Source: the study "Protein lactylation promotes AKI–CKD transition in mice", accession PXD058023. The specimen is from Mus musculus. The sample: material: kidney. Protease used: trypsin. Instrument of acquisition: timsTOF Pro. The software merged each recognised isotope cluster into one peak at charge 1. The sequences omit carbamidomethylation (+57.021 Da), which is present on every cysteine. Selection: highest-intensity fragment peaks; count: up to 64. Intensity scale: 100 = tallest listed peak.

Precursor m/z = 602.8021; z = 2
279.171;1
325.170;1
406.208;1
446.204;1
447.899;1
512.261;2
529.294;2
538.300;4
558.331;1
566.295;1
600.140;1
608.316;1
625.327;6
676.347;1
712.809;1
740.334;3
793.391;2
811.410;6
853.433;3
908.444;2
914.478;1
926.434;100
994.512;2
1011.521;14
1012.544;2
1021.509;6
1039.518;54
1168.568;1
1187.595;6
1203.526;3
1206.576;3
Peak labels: 279.171: y2; 538.300: b4; 625.327: b5; 811.410: b6; 406.208: b6++; 926.434: b7; 1039.518: b8; 793.391: b6-H2O; 1021.509: b8-H2O; 1011.521: a8
First choice: SVHK[hydroxyisobutyryl]SWDIF, probability 90%
Theoretical neutral mass: 1203.5924 Da; Precursor mass error: -2.3 ppm; Intensity explained: 83%; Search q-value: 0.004; Taxon: Mus musculus; Order not shown by the fragments: S1-K4